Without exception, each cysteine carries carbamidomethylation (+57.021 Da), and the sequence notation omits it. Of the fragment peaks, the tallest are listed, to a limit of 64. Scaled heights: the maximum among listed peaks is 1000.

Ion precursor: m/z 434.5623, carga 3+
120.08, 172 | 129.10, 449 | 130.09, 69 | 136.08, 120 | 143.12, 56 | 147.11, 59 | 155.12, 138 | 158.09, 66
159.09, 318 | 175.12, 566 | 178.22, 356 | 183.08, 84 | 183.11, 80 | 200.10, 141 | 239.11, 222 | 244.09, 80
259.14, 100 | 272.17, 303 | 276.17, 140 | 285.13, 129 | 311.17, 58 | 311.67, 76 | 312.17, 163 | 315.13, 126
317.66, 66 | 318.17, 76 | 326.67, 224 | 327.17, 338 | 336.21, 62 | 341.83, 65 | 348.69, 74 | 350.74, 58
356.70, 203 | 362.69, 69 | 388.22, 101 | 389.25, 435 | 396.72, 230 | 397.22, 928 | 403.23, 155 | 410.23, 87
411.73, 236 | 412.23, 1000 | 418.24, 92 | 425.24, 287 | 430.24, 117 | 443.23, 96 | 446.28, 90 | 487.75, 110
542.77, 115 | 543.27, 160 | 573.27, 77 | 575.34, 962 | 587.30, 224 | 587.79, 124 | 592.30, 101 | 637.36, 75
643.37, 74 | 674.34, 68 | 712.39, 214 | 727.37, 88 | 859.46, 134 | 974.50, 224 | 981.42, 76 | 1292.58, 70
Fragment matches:
mz,ion
175.12,y1 +R
276.17,y2 +T
389.25,y3 +L
575.34,y4 +W
712.39,y5 +H
356.70,y5(2+)
859.46,y6 +F
430.24,y6(2+)
974.50,y7 +D
487.75,y7(2+)
587.30,y9(2+) +AQ
443.23,b4
158.09,y1-NH3
259.14,y2-NH3
542.77,y8-H2O(2+)
543.27,y8-NH3(2+)
183.11,b2-NH3
311.17,b3-NH3
573.27,b5-NH3
315.13,internal-AQD
120.08,imm. F
159.09,imm. W
Interpretation: KAQDFHWLTR
Confidence in the match: 0.99
Molecular formula: C60H88N18O15 | Precursor error: -2.0 ppm | Matched intensity: 39% | Bond coverage: 8 of 9 | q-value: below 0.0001 | From protein: 2-hydroxyacyl-CoA lyase 1 (HACL1, Q9UJ83) | Position in protein: 566-575 | Organism: Homo sapiens | Measured neutral mass: 1300.665 Da

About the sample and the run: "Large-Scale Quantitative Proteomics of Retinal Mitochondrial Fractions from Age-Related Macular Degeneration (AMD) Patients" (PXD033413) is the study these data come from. Biological source: Homo sapiens. Experimental condition: material: retinal pigment epithelium, organelle-enriched fraction; clinical group: early AMD (Minnesota Grading System stage 2). The proteins were cleaved with trypsin. Instrument used: Orbitrap Fusion Lumos.